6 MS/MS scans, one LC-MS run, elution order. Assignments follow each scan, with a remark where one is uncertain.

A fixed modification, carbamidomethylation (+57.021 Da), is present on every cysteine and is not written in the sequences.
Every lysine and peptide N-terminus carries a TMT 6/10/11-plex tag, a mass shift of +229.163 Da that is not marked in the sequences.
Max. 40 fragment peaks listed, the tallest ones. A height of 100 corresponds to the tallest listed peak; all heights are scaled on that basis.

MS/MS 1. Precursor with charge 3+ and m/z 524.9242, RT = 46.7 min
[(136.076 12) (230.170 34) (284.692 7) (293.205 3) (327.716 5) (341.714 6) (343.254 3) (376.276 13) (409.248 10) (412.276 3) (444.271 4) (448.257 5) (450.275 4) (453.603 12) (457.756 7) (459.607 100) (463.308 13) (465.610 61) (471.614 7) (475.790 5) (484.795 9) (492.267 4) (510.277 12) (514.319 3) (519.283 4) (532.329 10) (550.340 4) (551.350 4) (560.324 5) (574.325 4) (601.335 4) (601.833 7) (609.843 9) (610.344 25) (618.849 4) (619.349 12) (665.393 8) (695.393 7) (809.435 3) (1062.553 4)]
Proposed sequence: LS(+79.97)RNYS(+79.97)SK
Chance of being right: 90%
Also possible: LS(+79.97)RNY(+79.97)SSK, probability 5%
Same sequence; the site is what is uncertain.
Mass error: -0.5 ppm
Matched intensity: 25%
Bonds covered: 3 of 7
Peak assignments (first sequence):
136.08	Imm-Y
230.17	intact tag
284.69	b3-H3PO4++
341.71	b4-H3PO4++
343.25	b1
376.28	y1
412.28	b2-H3PO4
463.31	y2
492.27	precursor-H3PO4+++
532.33	y3-H3PO4
695.39	y4-H3PO4
809.44	y5-H3PO4

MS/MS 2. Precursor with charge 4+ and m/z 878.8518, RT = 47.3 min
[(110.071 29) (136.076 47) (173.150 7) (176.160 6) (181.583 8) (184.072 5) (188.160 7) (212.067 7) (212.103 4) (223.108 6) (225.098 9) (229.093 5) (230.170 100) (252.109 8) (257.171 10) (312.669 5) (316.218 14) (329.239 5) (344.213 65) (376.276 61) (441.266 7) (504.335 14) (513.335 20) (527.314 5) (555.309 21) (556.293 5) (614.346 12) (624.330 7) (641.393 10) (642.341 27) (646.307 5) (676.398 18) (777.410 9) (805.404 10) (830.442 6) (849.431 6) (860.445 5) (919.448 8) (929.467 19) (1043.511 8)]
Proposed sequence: NPNSYNNNNNM(+15.99)NSYYSHNS(+79.97)S(+79.97)DYHK
Chance of being right: 20%
Also possible: NPNSYNNNNNM(+15.99)NSYYS(+79.97)HNSS(+79.97)DYHK, probability 10%; NPNSYNNNNNM(+15.99)NS(+79.97)YYSHNSS(+79.97)DYHK, probability 10%; NPNSYNNNNNM(+15.99)NSYY(+79.97)SHNSS(+79.97)DYHK, probability 10%; something unlisted, probability 50%
Same sequence; the site is what is uncertain.
Peak assignments (first sequence):
110.07	Imm-H
136.08	Imm-Y
212.10	int PN
225.10	int SH
229.09	int NN
230.17	intact tag
252.11	int HN
257.17	y2++
316.22	a1
344.21	b1
376.28	y1
441.27	b2
513.34	y2
527.31	a3
555.31	b3
614.35	a4
624.33	b4-H2O
642.34	b4
676.40	y3
777.41	a5
805.40	b5
860.45	y5-H3PO4
919.45	b6

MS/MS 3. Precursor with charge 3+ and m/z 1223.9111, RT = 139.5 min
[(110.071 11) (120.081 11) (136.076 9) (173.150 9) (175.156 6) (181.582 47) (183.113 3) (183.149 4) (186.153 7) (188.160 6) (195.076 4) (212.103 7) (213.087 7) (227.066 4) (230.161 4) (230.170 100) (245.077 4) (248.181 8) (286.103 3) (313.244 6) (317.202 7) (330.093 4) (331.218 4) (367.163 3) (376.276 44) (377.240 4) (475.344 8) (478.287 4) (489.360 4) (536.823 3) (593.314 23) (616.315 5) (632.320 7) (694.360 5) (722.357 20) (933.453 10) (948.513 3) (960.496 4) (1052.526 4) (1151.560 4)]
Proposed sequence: FTDEPNFAS(+79.97)AISYEDVLS(+79.97)DSEETKK
Chance of being right: 10%
Also possible: FTDEPNFASAISYEDVLS(+79.97)DS(+79.97)EETKK, probability 10%; FTDEPNFAS(+79.97)AISYEDVLSDS(+79.97)EETKK, probability 10%; FTDEPNFASAIS(+79.97)YEDVLS(+79.97)DSEETKK, probability 10%; something unlisted, probability 60%
Same sequence; the site is what is uncertain.
Peak assignments (first sequence):
120.08	Imm-F
136.08	Imm-Y
230.17	intact tag
376.28	y1
377.24	b1
478.29	b2
593.31	b3
694.36	a4
722.36	b4
933.45	b6
1151.56	b8

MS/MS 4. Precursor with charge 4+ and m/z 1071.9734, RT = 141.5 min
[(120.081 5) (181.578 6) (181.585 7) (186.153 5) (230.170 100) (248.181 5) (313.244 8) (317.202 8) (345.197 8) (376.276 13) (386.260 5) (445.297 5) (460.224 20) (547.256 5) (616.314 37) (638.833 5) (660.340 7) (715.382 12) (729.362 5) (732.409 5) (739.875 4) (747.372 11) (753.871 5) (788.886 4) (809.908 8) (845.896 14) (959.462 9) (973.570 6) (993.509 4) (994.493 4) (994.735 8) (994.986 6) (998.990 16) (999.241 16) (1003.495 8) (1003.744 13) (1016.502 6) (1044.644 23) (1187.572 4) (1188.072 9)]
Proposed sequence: no confident match

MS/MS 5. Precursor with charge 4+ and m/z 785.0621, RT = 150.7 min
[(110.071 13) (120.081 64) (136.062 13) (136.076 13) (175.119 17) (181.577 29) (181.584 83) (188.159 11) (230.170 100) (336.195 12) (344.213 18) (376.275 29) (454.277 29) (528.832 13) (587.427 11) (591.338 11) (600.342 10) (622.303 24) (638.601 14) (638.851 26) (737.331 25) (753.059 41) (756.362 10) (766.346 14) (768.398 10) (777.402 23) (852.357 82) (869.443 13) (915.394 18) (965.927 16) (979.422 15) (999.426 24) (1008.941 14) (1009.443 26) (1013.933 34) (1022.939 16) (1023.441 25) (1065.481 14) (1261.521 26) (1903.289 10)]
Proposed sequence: no reliable match

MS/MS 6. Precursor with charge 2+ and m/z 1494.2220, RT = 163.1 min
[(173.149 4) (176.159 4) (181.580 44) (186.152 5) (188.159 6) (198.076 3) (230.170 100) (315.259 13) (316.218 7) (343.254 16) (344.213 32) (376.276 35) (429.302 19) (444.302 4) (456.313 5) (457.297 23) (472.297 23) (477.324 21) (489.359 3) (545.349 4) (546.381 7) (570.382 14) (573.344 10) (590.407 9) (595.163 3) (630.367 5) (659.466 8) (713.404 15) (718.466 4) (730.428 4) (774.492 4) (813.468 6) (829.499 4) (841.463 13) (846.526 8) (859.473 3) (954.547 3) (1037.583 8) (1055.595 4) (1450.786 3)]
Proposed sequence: no confident match

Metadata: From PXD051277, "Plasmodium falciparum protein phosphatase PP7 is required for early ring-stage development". The sample analysed here came from Plasmodium falciparum 3D7. Sample conditions: strain: 3D7 DiCre PP7-HA:loxP; material: schizonts (saponin-lysed parasite pellet); medium: RPMI 1640 with Albumax II in human erythrocytes; extract: SMOAC phosphopeptide enrichment, basic reversed-phase fractionation; tmt channels: vehicle (DMSO) vs rapamycin-induced PP7 disruption, 5 each; fraction: fraction 4. The proteins were cleaved with trypsin. MS/MS on Orbitrap Eclipse, fragmentation by HCD.